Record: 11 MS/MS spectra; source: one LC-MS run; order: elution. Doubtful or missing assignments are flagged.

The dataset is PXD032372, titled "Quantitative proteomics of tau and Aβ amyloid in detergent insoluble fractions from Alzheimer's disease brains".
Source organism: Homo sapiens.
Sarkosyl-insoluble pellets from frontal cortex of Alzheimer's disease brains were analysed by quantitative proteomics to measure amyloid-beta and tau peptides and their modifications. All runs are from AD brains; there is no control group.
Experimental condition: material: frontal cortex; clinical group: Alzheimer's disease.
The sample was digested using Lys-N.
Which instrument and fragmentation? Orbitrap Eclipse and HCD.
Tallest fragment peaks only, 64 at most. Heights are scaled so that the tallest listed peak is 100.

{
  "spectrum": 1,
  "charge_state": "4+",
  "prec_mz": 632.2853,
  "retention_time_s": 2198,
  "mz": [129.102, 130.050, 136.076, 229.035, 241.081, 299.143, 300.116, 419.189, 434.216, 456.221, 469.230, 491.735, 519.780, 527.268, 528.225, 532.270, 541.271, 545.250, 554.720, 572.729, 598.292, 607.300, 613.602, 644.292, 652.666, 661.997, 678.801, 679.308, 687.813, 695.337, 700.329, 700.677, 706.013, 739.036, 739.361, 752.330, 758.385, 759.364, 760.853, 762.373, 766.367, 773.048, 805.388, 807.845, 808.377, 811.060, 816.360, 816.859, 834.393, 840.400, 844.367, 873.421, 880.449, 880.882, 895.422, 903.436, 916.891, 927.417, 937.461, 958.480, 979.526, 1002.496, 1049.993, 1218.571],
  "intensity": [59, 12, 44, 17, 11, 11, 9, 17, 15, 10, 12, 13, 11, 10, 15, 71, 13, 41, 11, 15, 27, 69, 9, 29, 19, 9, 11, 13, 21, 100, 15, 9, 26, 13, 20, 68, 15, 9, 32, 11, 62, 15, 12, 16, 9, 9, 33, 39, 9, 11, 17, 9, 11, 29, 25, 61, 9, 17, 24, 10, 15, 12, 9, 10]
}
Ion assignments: y(3) = 419.189 | y(4) = 532.270 | y(5) = 695.337 | y(6) = 766.367 | y(7) = 895.422 | y(15)^2+ = 927.417 | b(11)^2+ = 644.292 | b(12)^2+ = 687.813 | b(13)^2+ = 752.330 | b(14)^2+ = 816.360 | b(15)^2+ = 880.882 | b(5)-H2O = 598.292 | b(12)-H2O^2+ = 678.801 | b(12)-NH3^2+ = 679.308 | b(14)-NH3^2+ = 807.845 | imm. Y = 136.076 | b(14)^2+ isotope = 816.859
Assignment: KTQEEGEERAESEQEAYLRED, probability 0.90
Modifications: none
Cleavages seen: 9 of 20

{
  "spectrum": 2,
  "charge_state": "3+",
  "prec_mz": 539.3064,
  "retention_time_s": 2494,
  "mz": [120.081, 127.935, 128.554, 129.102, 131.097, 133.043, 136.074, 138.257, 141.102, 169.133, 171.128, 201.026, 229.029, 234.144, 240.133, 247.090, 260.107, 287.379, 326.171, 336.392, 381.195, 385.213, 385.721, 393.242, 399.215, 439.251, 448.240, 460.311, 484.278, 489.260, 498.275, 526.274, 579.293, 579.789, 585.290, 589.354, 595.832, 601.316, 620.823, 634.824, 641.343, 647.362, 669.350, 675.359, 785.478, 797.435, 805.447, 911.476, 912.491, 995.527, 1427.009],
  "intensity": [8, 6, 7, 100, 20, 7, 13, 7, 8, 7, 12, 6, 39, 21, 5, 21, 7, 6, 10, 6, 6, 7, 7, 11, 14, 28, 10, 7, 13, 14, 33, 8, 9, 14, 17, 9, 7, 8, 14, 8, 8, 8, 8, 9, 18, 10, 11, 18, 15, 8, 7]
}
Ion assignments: y(2) = 234.144 | y(4) = 460.311 | y(5) = 589.354 | y(7) = 785.478 | y(7)^2+ = 393.242 | b(2)^2+ = 129.102 | b(8)-NH3 = 911.476 | int PVE = 326.171 | int PVEI = 439.251 | imm. C(cam) = 133.043
Assignment: KKVVC[Carbamidomethyl]ESPVEIIKS, probability 0.90
Modifications: carbamidomethylation on C5
Cleavages seen: 5 of 13

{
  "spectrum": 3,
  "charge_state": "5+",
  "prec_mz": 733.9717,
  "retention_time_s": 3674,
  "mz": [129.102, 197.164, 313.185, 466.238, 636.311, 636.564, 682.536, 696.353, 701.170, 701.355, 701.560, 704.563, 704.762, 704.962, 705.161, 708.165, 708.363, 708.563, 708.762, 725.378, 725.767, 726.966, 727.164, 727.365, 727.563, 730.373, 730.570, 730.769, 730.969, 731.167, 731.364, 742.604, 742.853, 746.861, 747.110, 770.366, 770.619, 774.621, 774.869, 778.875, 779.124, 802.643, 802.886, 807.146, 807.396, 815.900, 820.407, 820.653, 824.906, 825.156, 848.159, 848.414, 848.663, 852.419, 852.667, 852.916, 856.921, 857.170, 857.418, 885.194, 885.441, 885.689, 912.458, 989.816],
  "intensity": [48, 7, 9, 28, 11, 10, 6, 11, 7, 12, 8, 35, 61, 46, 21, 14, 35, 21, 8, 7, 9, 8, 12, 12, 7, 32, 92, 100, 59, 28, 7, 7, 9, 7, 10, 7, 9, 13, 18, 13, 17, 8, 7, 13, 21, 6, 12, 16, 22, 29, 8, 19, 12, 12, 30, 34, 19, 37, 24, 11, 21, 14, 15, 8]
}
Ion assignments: y(7)^2+ = 466.238 | b(13)^2+ = 727.365 | b(24)^3+ = 912.458 | y(6)-NH3 = 857.418 | y(10)-NH3^2+ = 636.311 | prec-H2O^5+ = 730.373 | prec-NH3^5+ = 730.570 | prec-NH3^5+ isotope = 730.769 | prec-NH3^5+ 2nd isotope = 730.969 | prec-NH3^5+ 3rd isotope = 731.167
Assignment: KIQALQQQADEAEDRAQGLQRELDGERERRE, probability 0.60

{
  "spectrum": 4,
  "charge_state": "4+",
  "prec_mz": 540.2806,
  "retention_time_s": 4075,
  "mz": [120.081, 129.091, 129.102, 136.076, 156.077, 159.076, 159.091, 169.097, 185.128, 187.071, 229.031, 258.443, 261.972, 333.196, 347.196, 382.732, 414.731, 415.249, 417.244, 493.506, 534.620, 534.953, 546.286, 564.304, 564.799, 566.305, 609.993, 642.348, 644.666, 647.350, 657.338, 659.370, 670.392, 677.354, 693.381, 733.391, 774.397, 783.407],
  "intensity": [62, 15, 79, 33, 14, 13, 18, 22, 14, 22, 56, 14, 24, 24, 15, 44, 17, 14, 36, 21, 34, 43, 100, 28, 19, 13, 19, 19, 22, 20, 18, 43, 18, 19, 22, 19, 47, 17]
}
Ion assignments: y(3) = 417.244 | y(4) = 546.286 | y(5) = 659.370 | y(6) = 774.397 | b(2)^2+ = 129.102 | b(7) = 670.392 | b(9)^2+ = 414.731 | b(12)^2+ = 564.304 | b(14)^2+ = 657.338 | y(5)-NH3 = 642.348
Assignment: KKAEAAASALADADADLEERL, probability 0.90
Modifications: none
Cleavages seen: 9 of 20

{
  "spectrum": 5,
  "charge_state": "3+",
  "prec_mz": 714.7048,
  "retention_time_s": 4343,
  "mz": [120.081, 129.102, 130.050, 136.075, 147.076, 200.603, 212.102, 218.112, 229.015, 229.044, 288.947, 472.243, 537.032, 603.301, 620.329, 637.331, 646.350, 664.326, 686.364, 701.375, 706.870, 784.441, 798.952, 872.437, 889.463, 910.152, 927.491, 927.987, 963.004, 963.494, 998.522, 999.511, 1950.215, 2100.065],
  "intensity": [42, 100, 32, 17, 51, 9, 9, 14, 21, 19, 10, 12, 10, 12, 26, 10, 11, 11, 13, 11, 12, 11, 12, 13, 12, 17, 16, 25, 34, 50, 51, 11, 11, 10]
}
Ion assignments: y(1) = 147.076 | y(2) = 218.112 | b(2)^2+ = 129.102 | b(16)^2+ = 927.491 | b(17)^2+ = 963.004 | b(18)^2+ = 998.522 | y(1)-NH3 = 130.050 | y(12)-H2O^2+ = 620.329 | b(16)^2+ isotope = 927.987
Assignment: KKEEELQAALARVEEEAAQ, probability 0.60

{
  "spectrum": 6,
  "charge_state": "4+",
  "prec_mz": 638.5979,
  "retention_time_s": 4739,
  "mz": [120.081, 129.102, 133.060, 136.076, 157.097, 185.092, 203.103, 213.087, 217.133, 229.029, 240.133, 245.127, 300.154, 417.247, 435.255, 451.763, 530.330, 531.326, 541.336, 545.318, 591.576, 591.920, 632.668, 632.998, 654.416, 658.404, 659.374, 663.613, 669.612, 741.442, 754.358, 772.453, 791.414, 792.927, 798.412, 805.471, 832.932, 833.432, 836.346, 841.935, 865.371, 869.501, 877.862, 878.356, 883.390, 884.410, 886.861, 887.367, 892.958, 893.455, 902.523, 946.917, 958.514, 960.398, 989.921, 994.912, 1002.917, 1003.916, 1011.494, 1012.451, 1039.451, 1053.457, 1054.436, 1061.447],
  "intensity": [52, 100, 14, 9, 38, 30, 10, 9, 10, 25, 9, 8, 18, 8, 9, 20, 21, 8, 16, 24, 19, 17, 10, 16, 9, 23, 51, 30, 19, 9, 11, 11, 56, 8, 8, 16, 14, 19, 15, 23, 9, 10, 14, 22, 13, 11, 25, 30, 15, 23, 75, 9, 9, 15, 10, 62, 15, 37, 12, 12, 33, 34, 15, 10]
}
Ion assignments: y(3) = 417.247 | y(4) = 530.330 | y(5) = 659.374 | y(6) = 772.453 | y(7) = 869.501 | y(7)^2+ = 435.255 | y(14)^2+ = 791.414 | b(5) = 541.336 | b(6) = 654.416 | b(7) = 741.442 | b(15)^2+ = 798.412 | b(16)^2+ = 841.935 | b(16)-H2O^2+ = 832.932 | b(16)-NH3^2+ = 833.432
Assignment: KADLLLSTQPGREEGSPLELERL, probability 0.90
Modifications: none
Cleavages seen: 10 of 22
Probable co-eluting peptide: KSNYNFEKPFLWLAR, charge 3, m/z 638.34; its peaks: y(4) = 545.318 | y(5) = 658.404 | y(6) = 805.471 | b(7) = 883.390 | y(7) = 902.523

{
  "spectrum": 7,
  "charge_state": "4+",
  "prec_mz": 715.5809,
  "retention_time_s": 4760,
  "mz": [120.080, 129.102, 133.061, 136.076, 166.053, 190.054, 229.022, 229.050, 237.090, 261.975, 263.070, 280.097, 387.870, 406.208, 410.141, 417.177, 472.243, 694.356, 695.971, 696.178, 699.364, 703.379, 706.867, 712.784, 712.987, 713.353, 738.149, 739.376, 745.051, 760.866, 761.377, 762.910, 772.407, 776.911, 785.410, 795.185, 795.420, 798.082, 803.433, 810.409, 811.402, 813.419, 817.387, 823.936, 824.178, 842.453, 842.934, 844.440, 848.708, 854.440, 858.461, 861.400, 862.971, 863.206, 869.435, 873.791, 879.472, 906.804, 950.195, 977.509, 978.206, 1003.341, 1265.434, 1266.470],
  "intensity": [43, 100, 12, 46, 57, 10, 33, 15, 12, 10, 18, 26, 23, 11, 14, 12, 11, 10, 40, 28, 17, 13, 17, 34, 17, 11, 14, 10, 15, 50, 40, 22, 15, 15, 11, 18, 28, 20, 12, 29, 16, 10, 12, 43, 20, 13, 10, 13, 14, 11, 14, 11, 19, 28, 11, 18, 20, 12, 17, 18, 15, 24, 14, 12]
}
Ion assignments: y(1) = 166.053 | y(2) = 237.090 | b(7) = 842.453 | b(13)^2+ = 760.866 | b(12)-H2O^2+ = 694.356 | imm. F = 120.080 | imm. Y = 136.076
Assignment: KYRGSIHDFPGFDPNQDAEALYTAM[Oxidation], probability 0.60

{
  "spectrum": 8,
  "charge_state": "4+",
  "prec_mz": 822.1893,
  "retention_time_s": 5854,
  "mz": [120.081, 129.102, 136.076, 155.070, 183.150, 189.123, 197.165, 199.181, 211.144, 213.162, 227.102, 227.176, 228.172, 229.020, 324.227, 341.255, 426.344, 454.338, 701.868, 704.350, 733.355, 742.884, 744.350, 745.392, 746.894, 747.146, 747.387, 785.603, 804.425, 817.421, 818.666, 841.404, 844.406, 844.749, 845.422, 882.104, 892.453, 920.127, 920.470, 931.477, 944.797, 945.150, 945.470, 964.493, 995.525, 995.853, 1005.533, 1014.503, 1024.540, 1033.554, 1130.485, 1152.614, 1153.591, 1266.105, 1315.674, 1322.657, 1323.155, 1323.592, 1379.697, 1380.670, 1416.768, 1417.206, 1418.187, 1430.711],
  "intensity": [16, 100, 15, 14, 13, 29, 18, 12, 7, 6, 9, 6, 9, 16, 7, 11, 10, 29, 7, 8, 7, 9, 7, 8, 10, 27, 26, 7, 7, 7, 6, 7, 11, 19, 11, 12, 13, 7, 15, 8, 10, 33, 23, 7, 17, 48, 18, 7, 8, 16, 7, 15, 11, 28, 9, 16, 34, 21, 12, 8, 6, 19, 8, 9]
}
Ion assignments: y(2) = 189.123 | y(7) = 745.392 | y(8) = 892.453 | y(9) = 1005.533 | y(10) = 1152.614 | y(11) = 1315.674 | y(12) = 1430.711 | y(25)^3+ = 944.797 | b(2) = 228.172 | b(3) = 341.255 | b(4) = 454.338 | b(26)^3+ = 995.525 | b(2)-NH3 = 211.144 | b(3)-NH3 = 324.227 | a(4) = 426.344 | imm. F = 120.081 | imm. Y = 136.076 | b(26)^3+ isotope = 995.853
Assignment: KVLLPEYGGTKVVLDDKDYFLFRDGDILG, probability 0.90
Modifications: none
Cleavages seen: 11 of 28

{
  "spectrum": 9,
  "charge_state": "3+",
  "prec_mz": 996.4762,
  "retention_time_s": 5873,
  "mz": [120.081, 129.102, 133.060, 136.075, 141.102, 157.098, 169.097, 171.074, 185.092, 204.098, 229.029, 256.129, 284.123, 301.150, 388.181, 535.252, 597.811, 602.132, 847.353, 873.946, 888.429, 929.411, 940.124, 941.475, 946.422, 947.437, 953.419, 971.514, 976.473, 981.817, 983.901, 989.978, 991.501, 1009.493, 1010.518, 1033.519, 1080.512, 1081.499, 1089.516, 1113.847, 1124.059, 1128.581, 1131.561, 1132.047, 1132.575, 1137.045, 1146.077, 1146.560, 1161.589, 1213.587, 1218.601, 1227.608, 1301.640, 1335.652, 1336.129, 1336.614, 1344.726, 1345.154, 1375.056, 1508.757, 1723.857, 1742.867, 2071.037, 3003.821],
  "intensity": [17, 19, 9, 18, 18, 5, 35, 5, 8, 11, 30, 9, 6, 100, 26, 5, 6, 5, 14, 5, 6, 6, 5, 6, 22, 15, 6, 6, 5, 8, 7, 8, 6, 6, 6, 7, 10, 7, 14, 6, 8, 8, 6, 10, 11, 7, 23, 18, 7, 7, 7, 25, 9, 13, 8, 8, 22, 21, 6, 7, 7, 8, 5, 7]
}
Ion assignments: y(1) = 133.060 | y(2) = 204.098 | y(3) = 301.150 | y(4) = 388.181 | y(5) = 535.252 | y(9) = 1009.493 | y(11) = 1213.587 | b(8) = 847.353 | b(9) = 946.422 | b(18)^2+ = 989.978 | y(3)-NH3 = 284.123 | y(9)-H2O = 991.501 | y(15)-H2O = 1742.867 | b(9)-NH3 = 929.411 | b(20)-NH3^2+ = 1080.512 | b(21)-NH3^2+ = 1137.045 | int SPA = 256.129 | imm. F = 120.081 | imm. Y = 136.075
Assignment: KMDATANDVPSPYEVRGFPTIYFSPAN, probability 0.90
Modifications: none
Cleavages seen: 9 of 26

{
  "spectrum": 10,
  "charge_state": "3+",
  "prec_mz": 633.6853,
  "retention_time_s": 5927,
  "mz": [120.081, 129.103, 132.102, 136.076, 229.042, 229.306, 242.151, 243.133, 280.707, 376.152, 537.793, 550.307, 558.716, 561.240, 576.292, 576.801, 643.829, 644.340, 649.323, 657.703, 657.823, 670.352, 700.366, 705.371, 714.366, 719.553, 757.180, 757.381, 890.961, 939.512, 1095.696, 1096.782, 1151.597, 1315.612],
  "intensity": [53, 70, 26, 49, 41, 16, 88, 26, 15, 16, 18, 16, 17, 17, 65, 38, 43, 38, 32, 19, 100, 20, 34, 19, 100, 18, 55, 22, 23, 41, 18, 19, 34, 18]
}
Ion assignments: y(1) = 132.102 | b(8) = 939.512 | b(10) = 1151.597 | b(10)^2+ = 576.292 | b(11)^2+ = 657.823 | b(12)^2+ = 714.366 | y(2)-H2O = 242.151 | y(2)-NH3 = 243.133 | b(11)-NH3^2+ = 649.323 | b(12)-H2O^2+ = 705.371 | int PDY = 376.152 | imm. F = 120.081 | imm. Y = 136.076
Assignment: KTTRFASFPDYLVIQI, probability 0.90
Modifications: none
Cleavages seen: 5 of 15

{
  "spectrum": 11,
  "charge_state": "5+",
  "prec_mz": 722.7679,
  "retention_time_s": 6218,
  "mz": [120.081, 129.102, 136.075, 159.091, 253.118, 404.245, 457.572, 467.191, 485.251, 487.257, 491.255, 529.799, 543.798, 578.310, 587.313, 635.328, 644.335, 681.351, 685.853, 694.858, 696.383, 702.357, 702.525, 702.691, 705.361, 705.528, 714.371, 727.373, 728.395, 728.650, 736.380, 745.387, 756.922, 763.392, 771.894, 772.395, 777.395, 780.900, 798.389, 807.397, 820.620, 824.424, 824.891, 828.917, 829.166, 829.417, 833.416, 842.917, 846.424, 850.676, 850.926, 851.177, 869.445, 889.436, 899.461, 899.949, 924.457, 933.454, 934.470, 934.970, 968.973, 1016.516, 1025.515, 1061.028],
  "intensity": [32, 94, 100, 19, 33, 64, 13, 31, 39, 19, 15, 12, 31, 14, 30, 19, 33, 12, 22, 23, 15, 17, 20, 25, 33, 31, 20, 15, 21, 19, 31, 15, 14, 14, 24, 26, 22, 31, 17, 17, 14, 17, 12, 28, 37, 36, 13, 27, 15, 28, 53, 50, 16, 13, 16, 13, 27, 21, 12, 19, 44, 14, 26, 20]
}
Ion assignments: y(2) = 253.118 | y(13)^2+ = 833.416 | y(15)^2+ = 933.454 | y(16)^2+ = 968.973 | y(17)^2+ = 1025.515 | y(18)^2+ = 1061.028 | b(8)^2+ = 487.257 | b(9)^2+ = 543.798 | b(10)^2+ = 587.313 | b(11)^2+ = 644.335 | b(12)^2+ = 694.858 | b(13)^2+ = 745.387 | b(14)^2+ = 780.900 | y(13)-NH3^2+ = 824.891 | y(15)-H2O^2+ = 924.457 | y(17)-H2O^2+ = 1016.516 | b(10)-H2O^2+ = 578.310 | b(11)-H2O^2+ = 635.328 | b(12)-H2O^2+ = 685.853 | b(13)-H2O^2+ = 736.380 | b(14)-H2O^2+ = 771.894 | b(14)-NH3^2+ = 772.395 | imm. F = 120.081 | imm. Y = 136.075 | imm. W = 159.091
Assignment: KVQRAVC[Carbamidomethyl]MLSNTTAIAEAWARLDHKFDLMYA, probability 0.90
Modifications: carbamidomethylation on C7
Cleavages seen: 11 of 30